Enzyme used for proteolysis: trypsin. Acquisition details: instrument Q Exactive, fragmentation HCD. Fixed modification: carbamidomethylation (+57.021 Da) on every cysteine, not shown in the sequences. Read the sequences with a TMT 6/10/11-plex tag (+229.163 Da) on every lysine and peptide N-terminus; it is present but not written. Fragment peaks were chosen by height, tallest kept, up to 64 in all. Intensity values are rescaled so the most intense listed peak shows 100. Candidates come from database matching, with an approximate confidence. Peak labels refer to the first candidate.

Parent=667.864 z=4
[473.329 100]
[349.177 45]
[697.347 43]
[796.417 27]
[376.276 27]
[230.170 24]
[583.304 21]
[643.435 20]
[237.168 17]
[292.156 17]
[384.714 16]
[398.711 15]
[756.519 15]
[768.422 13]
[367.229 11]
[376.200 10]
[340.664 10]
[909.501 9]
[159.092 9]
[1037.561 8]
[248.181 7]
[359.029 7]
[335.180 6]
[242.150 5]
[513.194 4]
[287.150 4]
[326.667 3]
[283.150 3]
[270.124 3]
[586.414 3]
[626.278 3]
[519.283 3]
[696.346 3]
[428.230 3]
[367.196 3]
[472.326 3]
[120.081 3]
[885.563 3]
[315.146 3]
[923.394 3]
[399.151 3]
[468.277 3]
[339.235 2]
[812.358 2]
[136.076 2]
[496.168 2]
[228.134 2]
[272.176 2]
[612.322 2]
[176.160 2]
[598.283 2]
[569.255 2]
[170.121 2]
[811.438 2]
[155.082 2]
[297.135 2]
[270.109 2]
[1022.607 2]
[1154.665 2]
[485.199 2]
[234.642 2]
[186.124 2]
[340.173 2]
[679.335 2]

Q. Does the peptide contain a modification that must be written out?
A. Yep: oxidation on M12.

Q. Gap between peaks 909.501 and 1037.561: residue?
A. gap=128.060; residue=glutamine (Q); residue mass=128.059

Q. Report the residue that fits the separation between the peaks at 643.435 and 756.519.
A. A residue mass of 113.084, that of leucine or isoleucine (L/I), matches the observed gap of 113.084.

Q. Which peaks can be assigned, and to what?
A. [(473.33, "y(2)"), (349.18, "b(4)^2+"), (697.35, "b(4)"), (796.42, "b(5)"), (376.28, "y(1)"), (230.17, "whole tag"), (583.30, "b(3)"), (643.44, "y(4)"), (237.17, "y(2)^2+"), (292.16, "b(3)^2+"), (398.71, "b(5)^2+"), (756.52, "y(5)"), (768.42, "a(5)"), (367.23, "b(1)"), (340.66, "b(4)-17^2+"), (909.50, "b(6)"), (159.09, "immonium W"), (1037.56, "b(7)"), (242.15, "internal IQ"), (287.15, "internal QW-28"), (283.15, "b(3)-18^2+"), (586.41, "y(3)"), (519.28, "b(7)^2+"), (428.23, "internal IQW"), (885.56, "y(6)"), (315.15, "internal QW"), (468.28, "b(2)"), (339.24, "a(1)"), (228.13, "internal LN"), (612.32, "b(8)^2+"), (1154.67, "y(9)-64"), (234.64, "b(2)^2+"), (340.17, "b(4)-18^2+"), (679.34, "b(4)-18")]

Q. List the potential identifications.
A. HTDNVIQWLNAM[Oxidation]DEIGLPK (prob. 0.90)